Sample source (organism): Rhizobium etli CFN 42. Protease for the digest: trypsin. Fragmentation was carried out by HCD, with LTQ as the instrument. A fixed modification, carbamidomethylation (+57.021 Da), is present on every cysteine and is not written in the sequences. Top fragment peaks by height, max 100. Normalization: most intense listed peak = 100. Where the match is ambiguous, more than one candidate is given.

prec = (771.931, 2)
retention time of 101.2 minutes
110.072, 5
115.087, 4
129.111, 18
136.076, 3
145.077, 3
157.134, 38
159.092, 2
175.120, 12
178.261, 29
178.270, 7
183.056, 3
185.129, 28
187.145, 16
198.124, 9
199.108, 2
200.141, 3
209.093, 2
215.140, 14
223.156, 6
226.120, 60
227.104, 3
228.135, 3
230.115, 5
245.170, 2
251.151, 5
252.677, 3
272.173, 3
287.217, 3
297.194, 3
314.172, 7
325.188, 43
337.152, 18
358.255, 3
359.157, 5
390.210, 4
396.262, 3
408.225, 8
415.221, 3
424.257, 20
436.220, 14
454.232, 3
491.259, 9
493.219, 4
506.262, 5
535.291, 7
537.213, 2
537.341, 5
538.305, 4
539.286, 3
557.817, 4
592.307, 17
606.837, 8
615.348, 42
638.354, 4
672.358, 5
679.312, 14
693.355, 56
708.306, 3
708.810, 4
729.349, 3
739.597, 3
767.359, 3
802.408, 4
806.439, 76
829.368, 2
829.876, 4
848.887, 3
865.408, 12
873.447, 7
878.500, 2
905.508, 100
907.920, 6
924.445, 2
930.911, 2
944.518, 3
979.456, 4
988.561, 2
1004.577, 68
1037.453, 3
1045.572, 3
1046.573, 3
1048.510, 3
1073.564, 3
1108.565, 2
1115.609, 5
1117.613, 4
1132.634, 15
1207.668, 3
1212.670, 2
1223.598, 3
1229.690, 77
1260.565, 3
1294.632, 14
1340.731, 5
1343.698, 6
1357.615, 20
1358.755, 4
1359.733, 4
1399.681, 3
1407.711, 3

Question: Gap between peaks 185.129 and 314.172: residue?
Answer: Observed difference: 129.043. Matching residue: glutamate (E). Residue mass: 129.043.

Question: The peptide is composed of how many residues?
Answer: The peptide has 14 residues.

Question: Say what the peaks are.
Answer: {"a2": 157.134, "y1": 175.120, "b2": 185.129, "IT-CO internal": 187.145, "PQ-CO internal": 198.124, "EP-CO internal": 199.108, "QV-CO internal": 200.141, "EP-H2O internal": 209.093, "IT internal": 215.140, "PQ internal": 226.120, "EP internal": 227.104, "QV internal": 228.135, "b3": 314.172, "PQV internal": 325.188, "y3": 390.210, "PQVV internal": 424.257, "EPQV internal": 454.232, "y4": 491.259, "PQVVI internal": 537.341, "b5": 539.286, "y10-H2O 2+": 557.817, "y5": 592.307, "y11-NH3 2+": 606.837, "y11 2+": 615.348, "b6": 638.354, "y6": 693.355, "y7": 806.439, "y8": 905.508, "y9": 1004.577, "y10-NH3": 1115.609, "y10": 1132.634, "y11-NH3": 1212.670, "y11": 1229.690, "y12-H2O": 1340.731}

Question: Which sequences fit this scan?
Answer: AIEPQVVITTTTNR - confident, 99%

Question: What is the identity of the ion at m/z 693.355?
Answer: Ion: y6. m/z: 693.355. Corresponds to the last 6 residues (TTTTNR), charge 1+.

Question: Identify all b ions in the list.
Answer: b2, b3, b5 and b6.

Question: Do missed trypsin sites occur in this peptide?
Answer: No site was missed.

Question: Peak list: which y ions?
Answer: y1, y3, y4, y5, y6, y7, y8, y9, y10 and y11.